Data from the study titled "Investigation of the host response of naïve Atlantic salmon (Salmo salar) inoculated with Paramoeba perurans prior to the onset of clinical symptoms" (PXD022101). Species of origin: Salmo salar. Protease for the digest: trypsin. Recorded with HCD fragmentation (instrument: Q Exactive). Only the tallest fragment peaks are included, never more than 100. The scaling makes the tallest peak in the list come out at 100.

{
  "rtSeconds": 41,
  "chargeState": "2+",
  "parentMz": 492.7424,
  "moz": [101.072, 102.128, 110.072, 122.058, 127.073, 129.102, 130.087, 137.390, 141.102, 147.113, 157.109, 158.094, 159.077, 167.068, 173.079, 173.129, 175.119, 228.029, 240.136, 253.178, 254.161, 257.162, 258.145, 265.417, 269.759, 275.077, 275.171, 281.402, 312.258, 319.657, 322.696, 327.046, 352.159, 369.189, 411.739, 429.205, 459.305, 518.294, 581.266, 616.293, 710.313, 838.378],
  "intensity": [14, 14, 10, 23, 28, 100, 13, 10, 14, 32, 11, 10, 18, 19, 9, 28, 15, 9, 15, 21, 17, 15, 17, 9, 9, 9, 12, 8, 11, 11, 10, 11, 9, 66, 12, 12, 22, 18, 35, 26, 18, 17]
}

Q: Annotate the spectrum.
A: 147.113 y1 +K, 275.171 y2 +Q, 616.293 y5 +PDE, 254.161 b2 +RP, 369.189 b3 +D, 581.266 b5 +PD, 710.313 b6 +E, 838.378 b7 +Q, 129.102 y1-H2O, 130.087 y1-NH3, 257.162 y2-H2O, 258.145 y2-NH3, 352.159 b3-NH3, 101.072 immonium Q

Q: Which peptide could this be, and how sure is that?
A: {"RPDPDEQK": "99%"}

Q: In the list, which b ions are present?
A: b2, b3, b5, b6 and b7.

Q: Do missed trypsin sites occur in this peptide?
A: No missed cleavages.

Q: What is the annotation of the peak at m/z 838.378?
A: m/z 838.378, ion b7, the first 7 residues (RPDPDEQ), charge 1+.

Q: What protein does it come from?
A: Coagulation factor IX (FA9, C0HAI5), residues 304 to 311 (not unique: other genes encoding it, 1).